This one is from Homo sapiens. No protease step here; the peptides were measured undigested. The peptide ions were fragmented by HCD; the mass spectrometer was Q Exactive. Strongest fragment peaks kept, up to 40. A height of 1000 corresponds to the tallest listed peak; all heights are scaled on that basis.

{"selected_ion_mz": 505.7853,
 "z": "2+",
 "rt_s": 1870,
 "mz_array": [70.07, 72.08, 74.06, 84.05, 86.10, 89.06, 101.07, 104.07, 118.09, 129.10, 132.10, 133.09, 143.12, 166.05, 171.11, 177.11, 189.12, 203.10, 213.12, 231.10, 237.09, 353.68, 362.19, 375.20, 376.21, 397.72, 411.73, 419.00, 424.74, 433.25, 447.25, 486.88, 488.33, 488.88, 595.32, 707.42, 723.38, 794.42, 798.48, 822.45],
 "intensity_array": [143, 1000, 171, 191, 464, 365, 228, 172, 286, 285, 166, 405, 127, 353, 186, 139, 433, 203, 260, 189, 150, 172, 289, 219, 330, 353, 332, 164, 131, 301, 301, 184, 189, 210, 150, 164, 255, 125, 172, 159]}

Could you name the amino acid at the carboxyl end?
V, valine.

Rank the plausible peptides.
TEKHVQVAV (fairly confident, 95%)

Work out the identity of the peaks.
V immonium (72.08) | y2 (189.12) | b7^2+ (411.73) | b8^2+ (447.25) | b6^2+ (362.19) | y1 (118.09) | b6 (723.38) | Q immonium (101.07) | a2 (203.10) | E-H2O immonium (84.05) | b2 (231.10) | y2-H2O (171.11) | b6-NH3^2+ (353.68) | a1 (74.06) | b7 (822.45) | b5 (595.32)

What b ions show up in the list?
b2, b5, b6, b7 and b8.